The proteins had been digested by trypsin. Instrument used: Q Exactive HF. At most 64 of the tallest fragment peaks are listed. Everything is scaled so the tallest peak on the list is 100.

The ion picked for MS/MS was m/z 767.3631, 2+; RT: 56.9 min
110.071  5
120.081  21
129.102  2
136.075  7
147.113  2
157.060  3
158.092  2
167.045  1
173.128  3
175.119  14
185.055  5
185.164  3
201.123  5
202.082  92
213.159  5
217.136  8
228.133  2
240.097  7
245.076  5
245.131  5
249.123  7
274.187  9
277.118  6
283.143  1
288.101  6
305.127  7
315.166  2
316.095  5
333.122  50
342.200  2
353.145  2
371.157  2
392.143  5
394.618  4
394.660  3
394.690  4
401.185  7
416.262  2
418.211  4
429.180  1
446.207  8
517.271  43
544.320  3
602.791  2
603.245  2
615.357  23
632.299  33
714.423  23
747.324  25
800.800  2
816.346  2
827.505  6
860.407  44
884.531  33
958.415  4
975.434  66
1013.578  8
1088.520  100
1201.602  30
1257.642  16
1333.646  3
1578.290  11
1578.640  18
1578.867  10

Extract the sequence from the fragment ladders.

In neutral form, the 2+ precursor at m/z 767.3631 has a mass of 1532.712 Da.

y series (read from the C-terminus; start 19.018, water plus a proton):
y1 175.119: +156.101 = R
y2 274.187: +99.068 = V
y4 517.271: +243.084 = a gap consistent with D + Q, or E + N, or G + W
y5 632.299: +115.028 = D
y6 747.324: +115.025 = D
y7 860.407: +113.083 = L/I
y8 975.434: +115.027 = D
y9 1088.520: +113.086 = L/I
y10 1201.602: +113.082 = L/I
How far from the last y ion to MH+? 332.12 = a gap that this step does not resolve

From the N-terminus, the b series, with one proton (1.007) as its origin:
b2 202.082: +201.075 = a gap consistent with N + S
b3 333.122: +131.040 = M
b4 446.207: +113.085 = L/I

Result: {201.075}MLLDLDD{243.084}VR, incomplete where a mass is shown. Read L as L or I.

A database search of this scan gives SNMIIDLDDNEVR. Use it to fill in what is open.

201.075: SN, 201.075 by calculation
243.084: NE, 243.086 by calculation
The peptide's calculated mass is 1532.714 Da.

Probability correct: 99%
Peaks accounted for: 158.092 y1-NH3; 175.119 y1; 185.055 b2-NH3; 202.082 b2; 217.136 MI-CO internal; 245.131 MI internal; 274.187 y2; 305.127 a3; 316.095 b3-NH3; 333.122 b3; 342.200 IID internal; 418.211 a4; 429.180 b4-NH3; 446.207 b4; 517.271 y4; 632.299 y5; 747.324 y6; 860.407 y7; 958.415 y8-NH3; 975.434 y8; 1088.520 y9; 1201.602 y10